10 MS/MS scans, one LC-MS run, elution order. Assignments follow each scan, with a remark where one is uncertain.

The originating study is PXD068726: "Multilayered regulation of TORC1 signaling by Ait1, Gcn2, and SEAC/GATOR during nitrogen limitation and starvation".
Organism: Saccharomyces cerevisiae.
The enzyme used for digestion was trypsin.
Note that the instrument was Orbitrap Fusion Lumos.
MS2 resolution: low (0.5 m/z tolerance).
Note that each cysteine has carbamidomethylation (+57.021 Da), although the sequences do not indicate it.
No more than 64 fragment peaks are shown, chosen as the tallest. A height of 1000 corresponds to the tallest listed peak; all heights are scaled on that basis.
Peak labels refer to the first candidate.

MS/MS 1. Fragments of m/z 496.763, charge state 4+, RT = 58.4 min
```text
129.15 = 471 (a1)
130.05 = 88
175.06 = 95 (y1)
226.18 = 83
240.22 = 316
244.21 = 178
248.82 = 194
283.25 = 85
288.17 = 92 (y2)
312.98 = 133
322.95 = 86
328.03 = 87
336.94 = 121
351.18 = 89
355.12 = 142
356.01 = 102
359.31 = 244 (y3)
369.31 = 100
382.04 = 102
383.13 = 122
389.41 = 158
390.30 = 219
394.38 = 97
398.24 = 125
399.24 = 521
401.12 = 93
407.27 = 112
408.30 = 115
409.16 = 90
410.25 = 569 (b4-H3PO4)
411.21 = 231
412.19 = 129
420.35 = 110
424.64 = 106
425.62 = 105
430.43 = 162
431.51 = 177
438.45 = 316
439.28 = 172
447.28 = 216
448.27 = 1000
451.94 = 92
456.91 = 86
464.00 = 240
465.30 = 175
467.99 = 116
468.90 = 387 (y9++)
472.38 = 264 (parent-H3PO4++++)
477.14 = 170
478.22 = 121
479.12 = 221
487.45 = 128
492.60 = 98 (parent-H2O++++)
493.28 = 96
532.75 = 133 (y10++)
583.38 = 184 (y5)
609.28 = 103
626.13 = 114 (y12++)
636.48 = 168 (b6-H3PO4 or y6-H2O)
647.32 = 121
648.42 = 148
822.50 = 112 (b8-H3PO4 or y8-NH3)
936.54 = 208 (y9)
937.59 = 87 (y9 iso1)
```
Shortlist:
- RLGT(+79.97)PESVKPANASHAIR (prob. 95%)
Modifications: phosphorylation on T4
Calculated monoisotopic mass: 1983.0051 Da
Precursor neutral mass: 1983.023 Da

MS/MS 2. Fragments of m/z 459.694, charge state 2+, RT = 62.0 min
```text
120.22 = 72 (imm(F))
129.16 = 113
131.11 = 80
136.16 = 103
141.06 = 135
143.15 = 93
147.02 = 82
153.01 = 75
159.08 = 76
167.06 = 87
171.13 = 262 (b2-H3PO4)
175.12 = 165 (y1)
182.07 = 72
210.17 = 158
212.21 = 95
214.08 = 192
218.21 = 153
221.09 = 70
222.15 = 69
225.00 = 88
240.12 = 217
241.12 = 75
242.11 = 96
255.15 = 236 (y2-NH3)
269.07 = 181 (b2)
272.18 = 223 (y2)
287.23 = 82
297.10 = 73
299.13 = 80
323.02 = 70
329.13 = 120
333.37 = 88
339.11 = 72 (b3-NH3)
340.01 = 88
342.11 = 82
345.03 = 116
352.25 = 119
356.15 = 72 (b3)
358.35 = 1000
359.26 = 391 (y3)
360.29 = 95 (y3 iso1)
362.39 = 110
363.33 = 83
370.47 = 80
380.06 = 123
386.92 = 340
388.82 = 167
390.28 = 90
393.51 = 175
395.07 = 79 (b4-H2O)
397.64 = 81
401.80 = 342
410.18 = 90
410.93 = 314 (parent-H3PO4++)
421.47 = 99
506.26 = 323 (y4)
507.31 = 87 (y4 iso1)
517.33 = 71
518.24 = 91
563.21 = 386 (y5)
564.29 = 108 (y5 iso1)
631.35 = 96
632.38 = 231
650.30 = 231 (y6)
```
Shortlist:
- S(+79.97)TSGFSPR (prob. 60%)
- ST(+79.97)SGFSPR (prob. 40%)
Same sequence; the site is what is uncertain.
Precursor neutral mass: 917.373 Da

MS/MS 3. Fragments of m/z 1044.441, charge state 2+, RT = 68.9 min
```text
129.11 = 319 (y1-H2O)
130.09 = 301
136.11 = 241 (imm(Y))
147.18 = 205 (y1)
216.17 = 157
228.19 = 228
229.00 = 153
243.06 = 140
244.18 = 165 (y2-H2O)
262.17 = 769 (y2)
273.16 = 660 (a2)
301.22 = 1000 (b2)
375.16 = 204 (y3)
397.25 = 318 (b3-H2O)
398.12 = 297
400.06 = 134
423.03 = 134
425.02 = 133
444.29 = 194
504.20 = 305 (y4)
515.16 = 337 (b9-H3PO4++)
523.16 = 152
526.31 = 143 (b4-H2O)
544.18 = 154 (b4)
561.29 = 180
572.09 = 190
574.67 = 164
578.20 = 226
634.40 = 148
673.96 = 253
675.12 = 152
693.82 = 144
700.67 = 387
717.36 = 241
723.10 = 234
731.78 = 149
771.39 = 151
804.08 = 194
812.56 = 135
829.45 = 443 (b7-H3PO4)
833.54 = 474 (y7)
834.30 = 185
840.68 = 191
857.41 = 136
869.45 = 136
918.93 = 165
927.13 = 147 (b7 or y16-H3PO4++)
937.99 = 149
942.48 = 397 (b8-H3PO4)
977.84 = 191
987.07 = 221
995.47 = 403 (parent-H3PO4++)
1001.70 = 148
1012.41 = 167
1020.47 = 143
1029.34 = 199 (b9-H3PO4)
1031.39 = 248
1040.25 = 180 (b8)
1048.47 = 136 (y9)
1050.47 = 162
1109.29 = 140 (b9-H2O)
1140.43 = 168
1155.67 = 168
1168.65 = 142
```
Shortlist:
- HYNES(+79.97)SELSQNNTEIDK (prob. 55%)
- HYNESS(+79.97)ELSQNNTEIDK (prob. 45%)
Same sequence; the site is what is uncertain.
Precursor neutral mass: 2086.867 Da

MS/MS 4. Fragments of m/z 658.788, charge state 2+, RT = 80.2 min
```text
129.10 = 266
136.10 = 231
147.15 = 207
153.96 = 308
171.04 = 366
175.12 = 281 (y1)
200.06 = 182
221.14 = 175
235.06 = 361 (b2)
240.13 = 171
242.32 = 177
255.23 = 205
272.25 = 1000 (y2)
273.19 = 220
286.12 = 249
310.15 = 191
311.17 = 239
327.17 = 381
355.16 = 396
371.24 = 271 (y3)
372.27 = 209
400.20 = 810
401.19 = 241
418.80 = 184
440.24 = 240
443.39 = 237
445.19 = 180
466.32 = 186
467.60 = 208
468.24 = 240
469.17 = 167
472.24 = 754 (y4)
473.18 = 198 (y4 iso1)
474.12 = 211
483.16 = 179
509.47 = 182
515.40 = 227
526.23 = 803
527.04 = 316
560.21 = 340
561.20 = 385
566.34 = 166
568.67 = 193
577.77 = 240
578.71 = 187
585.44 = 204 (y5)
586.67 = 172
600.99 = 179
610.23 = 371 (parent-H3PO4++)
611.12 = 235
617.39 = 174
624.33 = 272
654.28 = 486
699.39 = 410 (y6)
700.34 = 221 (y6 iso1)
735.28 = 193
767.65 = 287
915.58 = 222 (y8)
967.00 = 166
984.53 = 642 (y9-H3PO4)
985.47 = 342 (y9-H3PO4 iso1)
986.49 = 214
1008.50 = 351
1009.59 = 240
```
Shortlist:
- SM(+15.99)S(+79.97)SENITVPR (prob. 90%)
- SM(+15.99)SS(+79.97)ENITVPR (prob. 5%)
Same sequence; the site is what is uncertain.
Modifications: oxidation on M2 and phosphorylation on S3
Calculated monoisotopic mass: 1315.5479 Da
Precursor neutral mass: 1315.561 Da

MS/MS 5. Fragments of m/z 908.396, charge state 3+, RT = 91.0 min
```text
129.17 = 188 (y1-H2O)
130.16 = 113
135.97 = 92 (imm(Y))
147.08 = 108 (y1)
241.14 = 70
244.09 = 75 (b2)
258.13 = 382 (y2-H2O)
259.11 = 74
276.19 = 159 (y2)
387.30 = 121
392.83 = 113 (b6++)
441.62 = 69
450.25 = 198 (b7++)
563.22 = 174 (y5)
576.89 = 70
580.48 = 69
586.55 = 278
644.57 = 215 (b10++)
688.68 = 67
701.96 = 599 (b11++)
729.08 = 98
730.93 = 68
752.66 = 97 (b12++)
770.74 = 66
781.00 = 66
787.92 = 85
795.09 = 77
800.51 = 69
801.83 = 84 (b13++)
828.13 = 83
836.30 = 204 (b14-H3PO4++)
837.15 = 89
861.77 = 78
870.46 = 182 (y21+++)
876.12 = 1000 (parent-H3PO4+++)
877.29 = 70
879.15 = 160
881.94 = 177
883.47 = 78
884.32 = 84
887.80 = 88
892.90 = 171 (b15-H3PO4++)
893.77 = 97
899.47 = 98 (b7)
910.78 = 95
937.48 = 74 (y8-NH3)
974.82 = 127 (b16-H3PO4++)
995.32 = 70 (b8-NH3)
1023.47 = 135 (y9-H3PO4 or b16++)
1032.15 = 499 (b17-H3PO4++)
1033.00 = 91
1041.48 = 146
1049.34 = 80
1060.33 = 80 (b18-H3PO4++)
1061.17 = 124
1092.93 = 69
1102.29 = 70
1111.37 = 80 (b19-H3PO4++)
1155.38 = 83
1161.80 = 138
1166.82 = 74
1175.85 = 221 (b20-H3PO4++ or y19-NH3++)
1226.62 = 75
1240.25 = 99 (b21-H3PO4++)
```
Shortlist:
- NELRRDDLCDDTVS(+79.97)IYDGTEEK (prob. 60%)
- NELRRDDLCDDT(+79.97)VSIYDGTEEK (prob. 40%)
Same sequence; the site is what is uncertain.
Precursor neutral mass: 2722.166 Da

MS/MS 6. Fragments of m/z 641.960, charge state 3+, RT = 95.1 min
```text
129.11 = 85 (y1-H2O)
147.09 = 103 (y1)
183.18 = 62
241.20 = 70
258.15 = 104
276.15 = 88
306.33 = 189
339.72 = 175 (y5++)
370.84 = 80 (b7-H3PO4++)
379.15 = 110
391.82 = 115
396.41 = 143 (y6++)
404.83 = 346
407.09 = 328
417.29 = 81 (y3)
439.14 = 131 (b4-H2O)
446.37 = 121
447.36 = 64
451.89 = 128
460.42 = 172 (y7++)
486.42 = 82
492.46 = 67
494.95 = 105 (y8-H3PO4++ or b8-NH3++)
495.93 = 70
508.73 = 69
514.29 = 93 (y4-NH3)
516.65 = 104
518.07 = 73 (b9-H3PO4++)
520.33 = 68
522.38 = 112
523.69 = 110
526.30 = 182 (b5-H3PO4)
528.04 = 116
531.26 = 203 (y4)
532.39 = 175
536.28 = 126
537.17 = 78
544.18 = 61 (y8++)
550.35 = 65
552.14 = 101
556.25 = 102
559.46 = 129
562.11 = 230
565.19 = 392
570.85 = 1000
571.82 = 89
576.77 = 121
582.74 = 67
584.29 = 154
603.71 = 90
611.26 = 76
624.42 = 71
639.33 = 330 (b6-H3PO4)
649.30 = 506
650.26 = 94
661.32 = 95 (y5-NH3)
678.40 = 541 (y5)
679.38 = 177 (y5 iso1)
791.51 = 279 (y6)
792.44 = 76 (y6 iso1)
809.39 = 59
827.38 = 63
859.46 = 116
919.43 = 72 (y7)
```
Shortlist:
- DRQGS(+79.97)ITS(+79.97)QLFNNRK (prob. 65%)
- DRQGSIT(+79.97)S(+79.97)QLFNNRK (prob. 30%)
Same sequence; the site is what is uncertain.
Precursor neutral mass: 1922.858 Da

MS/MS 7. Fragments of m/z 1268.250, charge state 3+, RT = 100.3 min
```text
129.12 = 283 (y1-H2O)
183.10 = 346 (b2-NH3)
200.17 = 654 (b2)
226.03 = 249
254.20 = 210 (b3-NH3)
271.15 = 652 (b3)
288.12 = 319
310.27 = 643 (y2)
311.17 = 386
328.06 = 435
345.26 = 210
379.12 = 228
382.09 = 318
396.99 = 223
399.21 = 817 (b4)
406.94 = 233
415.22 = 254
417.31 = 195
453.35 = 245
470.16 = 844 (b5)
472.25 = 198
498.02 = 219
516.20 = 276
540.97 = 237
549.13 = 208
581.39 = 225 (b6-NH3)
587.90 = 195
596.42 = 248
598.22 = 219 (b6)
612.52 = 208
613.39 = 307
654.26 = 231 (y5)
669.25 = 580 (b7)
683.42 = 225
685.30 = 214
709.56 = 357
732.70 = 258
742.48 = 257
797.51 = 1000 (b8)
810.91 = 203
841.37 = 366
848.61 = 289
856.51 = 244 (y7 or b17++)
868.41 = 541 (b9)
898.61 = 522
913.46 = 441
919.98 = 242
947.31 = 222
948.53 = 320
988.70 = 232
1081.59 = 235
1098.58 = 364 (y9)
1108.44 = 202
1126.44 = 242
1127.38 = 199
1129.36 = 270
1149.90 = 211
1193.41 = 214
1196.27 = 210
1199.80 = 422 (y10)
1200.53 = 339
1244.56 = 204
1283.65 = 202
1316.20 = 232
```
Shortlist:
- AQAQAQAQAQSQAQTSIEALT(+79.97)PTEATNQSDTNEYK (prob. 40%)
- AQAQAQAQAQSQAQTSIEALTPT(+79.97)EATNQSDTNEYK (prob. 15%)
- AQAQAQAQAQSQAQTS(+79.97)IEALTPTEATNQSDTNEYK (prob. 10%)
- AQAQAQAQAQS(+79.97)QAQTSIEALTPTEATNQSDTNEYK (prob. 10%)
Same sequence; the site is what is uncertain.
Precursor neutral mass: 3801.728 Da

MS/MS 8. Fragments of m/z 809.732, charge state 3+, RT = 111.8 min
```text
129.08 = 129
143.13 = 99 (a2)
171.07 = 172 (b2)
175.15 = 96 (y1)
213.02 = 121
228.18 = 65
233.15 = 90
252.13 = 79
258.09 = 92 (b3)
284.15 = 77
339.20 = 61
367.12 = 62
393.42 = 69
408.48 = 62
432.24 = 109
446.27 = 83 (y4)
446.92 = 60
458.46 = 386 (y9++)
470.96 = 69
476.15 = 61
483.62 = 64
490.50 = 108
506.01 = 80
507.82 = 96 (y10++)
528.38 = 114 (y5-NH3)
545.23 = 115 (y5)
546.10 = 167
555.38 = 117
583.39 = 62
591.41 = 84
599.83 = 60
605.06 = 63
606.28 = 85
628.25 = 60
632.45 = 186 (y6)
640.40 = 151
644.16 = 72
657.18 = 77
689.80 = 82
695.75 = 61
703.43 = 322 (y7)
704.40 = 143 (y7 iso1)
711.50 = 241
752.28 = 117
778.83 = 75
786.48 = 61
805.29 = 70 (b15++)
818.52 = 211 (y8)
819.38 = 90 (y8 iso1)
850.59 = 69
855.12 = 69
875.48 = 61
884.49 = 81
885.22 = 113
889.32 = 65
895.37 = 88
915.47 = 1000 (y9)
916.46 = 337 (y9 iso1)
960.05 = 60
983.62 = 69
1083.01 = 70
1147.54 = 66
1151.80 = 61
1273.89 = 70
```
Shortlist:
- VASSS(+79.97)PLKPTS(+79.97)PTVPDASVASLR (prob. 40%)
- VASS(+79.97)SPLKPTS(+79.97)PTVPDASVASLR (prob. 10%)
- VASSSPLKPT(+79.97)S(+79.97)PTVPDASVASLR (prob. 10%)
- VASS(+79.97)S(+79.97)PLKPTSPTVPDASVASLR (prob. 10%)
Same sequence; the site is what is uncertain.
Precursor neutral mass: 2426.174 Da

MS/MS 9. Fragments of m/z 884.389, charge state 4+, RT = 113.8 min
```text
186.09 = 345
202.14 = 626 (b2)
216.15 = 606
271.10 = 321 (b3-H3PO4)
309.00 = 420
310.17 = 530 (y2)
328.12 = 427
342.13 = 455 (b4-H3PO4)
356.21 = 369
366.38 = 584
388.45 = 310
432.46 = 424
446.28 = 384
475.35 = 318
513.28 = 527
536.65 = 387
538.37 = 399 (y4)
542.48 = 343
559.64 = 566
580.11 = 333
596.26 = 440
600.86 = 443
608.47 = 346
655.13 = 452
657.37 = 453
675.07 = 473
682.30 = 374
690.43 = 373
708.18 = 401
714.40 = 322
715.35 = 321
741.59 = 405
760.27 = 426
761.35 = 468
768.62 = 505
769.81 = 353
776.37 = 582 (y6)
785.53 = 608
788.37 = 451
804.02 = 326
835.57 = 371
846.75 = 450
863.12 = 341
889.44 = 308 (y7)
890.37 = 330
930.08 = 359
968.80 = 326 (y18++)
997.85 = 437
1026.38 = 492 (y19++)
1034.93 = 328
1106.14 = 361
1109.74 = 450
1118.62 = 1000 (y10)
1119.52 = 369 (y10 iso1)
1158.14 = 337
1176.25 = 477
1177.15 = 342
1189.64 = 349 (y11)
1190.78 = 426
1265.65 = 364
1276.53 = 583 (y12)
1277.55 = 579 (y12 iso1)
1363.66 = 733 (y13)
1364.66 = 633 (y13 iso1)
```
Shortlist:
- NSS(+79.97)ASTIAAANVDSDDDETNLSSAGGDITHDIYK (prob. 45%)
- NSSASTIAAANVDS(+79.97)DDDETNLSSAGGDITHDIYK (prob. 20%)
- NSSAST(+79.97)IAAANVDSDDDETNLSSAGGDITHDIYK (prob. 10%)
- NSSAS(+79.97)TIAAANVDSDDDETNLSSAGGDITHDIYK (prob. 10%)
Same sequence; the site is what is uncertain.
Precursor neutral mass: 3533.527 Da

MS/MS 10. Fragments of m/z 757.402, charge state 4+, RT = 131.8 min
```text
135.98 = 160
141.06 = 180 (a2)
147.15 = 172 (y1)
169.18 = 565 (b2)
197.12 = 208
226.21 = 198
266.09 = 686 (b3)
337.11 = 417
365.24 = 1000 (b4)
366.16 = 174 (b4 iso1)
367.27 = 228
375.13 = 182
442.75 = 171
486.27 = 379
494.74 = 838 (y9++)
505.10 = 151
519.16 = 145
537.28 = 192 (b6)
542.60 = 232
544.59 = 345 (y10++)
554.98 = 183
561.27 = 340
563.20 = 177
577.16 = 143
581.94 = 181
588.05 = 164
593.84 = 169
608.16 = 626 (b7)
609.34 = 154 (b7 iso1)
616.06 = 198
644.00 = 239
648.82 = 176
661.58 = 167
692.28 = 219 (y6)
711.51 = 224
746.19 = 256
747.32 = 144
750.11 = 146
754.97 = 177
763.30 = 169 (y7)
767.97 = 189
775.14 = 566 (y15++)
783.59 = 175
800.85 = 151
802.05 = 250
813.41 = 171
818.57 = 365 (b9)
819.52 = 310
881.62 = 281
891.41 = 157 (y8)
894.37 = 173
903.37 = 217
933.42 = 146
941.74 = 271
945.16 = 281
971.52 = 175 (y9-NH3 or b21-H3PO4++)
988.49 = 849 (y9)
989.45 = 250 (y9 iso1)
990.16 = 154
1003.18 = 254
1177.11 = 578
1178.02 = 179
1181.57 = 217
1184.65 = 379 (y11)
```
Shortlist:
- APPVTAAPLPSVT(+79.97)PVPPAVPVPQANTSNEK (prob. 70%)
- APPVTAAPLPS(+79.97)VTPVPPAVPVPQANTSNEK (prob. 20%)
Same sequence; the site is what is uncertain.
Precursor neutral mass: 3025.579 Da